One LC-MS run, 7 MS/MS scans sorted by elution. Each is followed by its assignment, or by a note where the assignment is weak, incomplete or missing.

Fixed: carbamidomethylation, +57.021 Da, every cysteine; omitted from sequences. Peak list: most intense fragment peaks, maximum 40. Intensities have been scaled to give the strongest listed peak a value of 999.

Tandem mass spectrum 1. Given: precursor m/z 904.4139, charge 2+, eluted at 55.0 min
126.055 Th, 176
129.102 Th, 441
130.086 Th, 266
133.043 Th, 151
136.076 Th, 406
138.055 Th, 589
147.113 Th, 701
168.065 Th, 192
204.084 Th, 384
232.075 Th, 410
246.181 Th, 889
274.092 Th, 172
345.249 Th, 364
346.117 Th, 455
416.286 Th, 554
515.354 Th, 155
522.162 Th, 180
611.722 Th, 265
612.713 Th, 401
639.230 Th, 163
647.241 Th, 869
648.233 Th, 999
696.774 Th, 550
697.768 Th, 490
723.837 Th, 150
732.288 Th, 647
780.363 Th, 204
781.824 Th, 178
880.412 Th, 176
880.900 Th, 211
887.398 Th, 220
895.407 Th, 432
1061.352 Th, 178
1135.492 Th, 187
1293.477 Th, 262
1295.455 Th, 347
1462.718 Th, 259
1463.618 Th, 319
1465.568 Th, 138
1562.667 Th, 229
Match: CANPGEASSYYAVAVVK with a sodium ion in place of a proton (+21.982 Da); the site is not settled
Conf.: low
Annotated peaks:
246.18,y2
147.11,y1
416.29,y4
346.12,b3
129.10,y1-H2O
895.41,precursor-H2O^2
232.08,b2
136.08,immonium Y
345.25,y3
130.09,y1-NH3
1293.48,b12
1462.72,y14
1562.67,b15
780.36,y15-NH3^2
515.35,y5
133.04,a1

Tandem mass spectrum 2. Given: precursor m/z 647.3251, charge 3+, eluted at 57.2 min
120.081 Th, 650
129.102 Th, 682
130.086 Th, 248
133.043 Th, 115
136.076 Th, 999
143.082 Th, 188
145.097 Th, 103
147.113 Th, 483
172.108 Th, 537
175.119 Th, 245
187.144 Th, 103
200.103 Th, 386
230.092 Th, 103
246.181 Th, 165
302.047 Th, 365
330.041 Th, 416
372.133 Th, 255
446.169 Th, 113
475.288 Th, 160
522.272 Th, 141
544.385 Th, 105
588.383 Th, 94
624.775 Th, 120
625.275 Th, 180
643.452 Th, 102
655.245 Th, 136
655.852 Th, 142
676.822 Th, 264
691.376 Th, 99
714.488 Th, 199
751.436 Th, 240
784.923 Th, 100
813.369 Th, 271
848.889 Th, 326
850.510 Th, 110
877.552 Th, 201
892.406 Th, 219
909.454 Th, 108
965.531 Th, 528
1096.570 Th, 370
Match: [Delta:H(2)C(2)]-CANPGEASSYYAVAVVKK
Conf.: very low
Annotated peaks:
136.08,immonium Y
129.10,y1-H2O
147.11,y1
372.13,b3
130.09,y1-NH3
877.55,y8
714.49,y7
655.25,b6
133.04,immonium C(cam)
544.39,y5
230.09,a2
643.45,y6
784.92,y15^2

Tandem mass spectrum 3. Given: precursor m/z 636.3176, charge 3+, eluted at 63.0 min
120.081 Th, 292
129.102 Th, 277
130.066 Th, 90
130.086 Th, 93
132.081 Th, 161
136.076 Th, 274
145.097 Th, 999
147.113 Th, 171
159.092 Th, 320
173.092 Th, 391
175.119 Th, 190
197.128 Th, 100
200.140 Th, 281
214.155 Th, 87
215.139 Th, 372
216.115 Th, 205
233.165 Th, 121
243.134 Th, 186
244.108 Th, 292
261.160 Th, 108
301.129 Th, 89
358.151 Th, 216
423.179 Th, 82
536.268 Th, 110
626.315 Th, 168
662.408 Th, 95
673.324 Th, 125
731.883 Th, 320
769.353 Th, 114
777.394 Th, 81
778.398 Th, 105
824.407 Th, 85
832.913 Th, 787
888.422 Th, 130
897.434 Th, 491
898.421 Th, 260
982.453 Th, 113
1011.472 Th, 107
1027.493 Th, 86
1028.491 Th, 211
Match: IESDGTSRDFHINLFR
Conf.: fairly high
Formula: C83H127N25O27 | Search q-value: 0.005
Annotated peaks:
832.91,y14^2
897.43,y15^2
215.14,a2
731.88,y12^2
120.08,immonium F
175.12,y1
243.13,b2
888.42,y15-H2O^2
824.41,y14-NH3^2

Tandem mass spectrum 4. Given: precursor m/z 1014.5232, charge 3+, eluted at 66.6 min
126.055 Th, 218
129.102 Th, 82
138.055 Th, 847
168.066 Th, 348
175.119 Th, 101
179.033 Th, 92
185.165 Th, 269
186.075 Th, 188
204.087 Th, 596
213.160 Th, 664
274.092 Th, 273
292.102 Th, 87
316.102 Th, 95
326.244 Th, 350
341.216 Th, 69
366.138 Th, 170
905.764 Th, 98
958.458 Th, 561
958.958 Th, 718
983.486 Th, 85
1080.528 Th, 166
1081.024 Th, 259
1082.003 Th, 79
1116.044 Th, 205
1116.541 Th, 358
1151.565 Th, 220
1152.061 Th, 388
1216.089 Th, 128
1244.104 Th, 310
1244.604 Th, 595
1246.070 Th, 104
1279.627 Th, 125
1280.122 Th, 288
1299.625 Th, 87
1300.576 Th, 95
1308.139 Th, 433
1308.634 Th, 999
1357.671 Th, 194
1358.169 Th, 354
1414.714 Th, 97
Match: VLIVGAGQAAMIPHTEGESSCRPLFSGVR selected as M+2
Conf.: fairly high
Formula: C131H215N39O40S2 | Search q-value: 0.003
Annotated peaks:
1308.63,y25^2 iso1
958.96,y17^2 iso1
213.16,b2
1244.60,y23^2 iso1
958.46,y17^2
1308.14,y25^2
1152.06,y21^2 iso1
1116.54,y20^2 iso1
1358.17,y26^2 iso1
326.24,b3
1244.10,y23^2
1280.12,y24^2 iso1
185.17,a2
1081.02,y19^2 iso1
1151.57,y21^2
1116.04,y20^2
1357.67,y26^2
1080.53,y19^2
1279.63,y24^2
175.12,y1
1299.63,y25-NH3^2

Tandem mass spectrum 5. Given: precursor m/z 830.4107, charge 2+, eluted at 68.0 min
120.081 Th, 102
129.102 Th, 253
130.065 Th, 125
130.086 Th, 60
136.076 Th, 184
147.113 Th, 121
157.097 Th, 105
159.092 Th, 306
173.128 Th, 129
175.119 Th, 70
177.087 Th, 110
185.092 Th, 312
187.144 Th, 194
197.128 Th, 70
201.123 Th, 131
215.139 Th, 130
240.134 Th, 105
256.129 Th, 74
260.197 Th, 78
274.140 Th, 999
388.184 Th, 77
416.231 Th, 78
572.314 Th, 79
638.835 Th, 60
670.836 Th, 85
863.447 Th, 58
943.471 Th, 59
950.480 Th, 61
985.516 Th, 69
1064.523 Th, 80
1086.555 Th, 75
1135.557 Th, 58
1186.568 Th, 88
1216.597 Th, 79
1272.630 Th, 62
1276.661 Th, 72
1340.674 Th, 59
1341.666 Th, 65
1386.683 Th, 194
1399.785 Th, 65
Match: VTGWGNLKETWNPSA
Conf.: high
Formula: C75H110N20O23 | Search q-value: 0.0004
Annotated peaks:
274.14,y3
185.09,int. PS
159.09,immonium W
1386.68,b12
201.12,b2
173.13,a2
177.09,y2
157.10,int. PS-CO
240.13,b3-H2O
1216.60,y11
388.18,y4
1086.56,b10
256.13,y3-H2O
985.52,b9
1272.63,b11

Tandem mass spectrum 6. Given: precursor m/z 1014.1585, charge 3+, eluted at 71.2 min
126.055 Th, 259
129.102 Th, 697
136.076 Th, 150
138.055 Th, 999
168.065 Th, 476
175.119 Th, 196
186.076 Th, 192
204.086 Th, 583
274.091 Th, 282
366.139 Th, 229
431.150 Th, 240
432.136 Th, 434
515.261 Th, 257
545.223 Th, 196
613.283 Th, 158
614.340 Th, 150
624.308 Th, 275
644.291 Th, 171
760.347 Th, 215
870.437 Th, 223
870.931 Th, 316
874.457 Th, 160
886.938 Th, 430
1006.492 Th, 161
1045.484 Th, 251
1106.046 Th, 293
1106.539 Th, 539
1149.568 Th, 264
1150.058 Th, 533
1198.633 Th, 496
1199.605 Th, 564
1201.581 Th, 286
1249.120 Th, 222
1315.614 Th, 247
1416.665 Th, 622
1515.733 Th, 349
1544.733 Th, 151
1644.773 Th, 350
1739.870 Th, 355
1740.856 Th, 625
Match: SN[Deamidated]NDIVVSPTCLPVCGQPINHISAYQR
Conf.: low
Other candidates: SNNDIVVSPTCLPVCGQ[Deamidated]PINHISAYQR [very low]; SNN[Deamidated]DIVVSPTCLPVCGQPINHISAYQR [very low]
Annotated peaks (top candidate):
1106.54,y19^2 iso1
1198.63,y10
432.14,b4
1739.87,y15
870.93,y15^2 iso1
1106.05,y19^2
624.31,y5
1149.57,y20^2
870.44,y15^2
545.22,b5
175.12,y1
644.29,b6
874.46,y7
136.08,immonium Y

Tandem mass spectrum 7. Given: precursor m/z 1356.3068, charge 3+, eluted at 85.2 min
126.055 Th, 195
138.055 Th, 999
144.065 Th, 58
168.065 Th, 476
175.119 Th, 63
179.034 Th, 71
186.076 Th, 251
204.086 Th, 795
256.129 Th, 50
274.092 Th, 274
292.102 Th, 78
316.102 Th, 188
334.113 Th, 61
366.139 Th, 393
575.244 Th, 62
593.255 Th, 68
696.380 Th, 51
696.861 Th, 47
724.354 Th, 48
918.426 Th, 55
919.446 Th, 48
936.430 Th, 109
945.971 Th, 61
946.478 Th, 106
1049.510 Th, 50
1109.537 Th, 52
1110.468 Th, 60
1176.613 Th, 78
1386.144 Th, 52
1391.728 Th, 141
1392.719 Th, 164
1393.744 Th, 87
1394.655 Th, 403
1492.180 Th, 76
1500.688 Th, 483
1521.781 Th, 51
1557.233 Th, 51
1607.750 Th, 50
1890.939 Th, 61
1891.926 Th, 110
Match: SSVSSYLETIPDPQQEN[Deamidated]WNPCLEPGKYSNTEVLQR
Conf.: very low
Other candidates: SSVSSYLETIPDPQQENWN[Deamidated]PCLEPGKYSNTEVLQR [very low]; SSVSSYLETIPDPQ[Deamidated]QENWNPCLEPGKYSNTEVLQR [very low]; SSVSSYLETIPDPQQ[Deamidated]ENWNPCLEPGKYSNTEVLQR [very low]
Annotated peaks (top candidate):
1500.69,y25^2
1394.66,y23^2
1392.72,y12 iso1
1391.73,y12
936.43,b9-H2O
946.48,y16^2 iso1
1492.18,y25-NH3^2
593.26,b6-H2O
175.12,y1
1890.94,y16
945.97,y16^2
1386.14,y23-NH3^2
1557.23,y26^2
1049.51,b10-H2O
1607.75,y27^2
256.13,b3-H2O
724.35,b7

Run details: Sample species: Dicentrarchus labrax. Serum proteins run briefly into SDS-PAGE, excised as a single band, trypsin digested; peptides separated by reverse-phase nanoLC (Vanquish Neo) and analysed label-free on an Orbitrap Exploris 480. Experimental condition: material: blood serum. The peptides come from proteins digested with trypsin. The spectra were recorded on Orbitrap Exploris 480.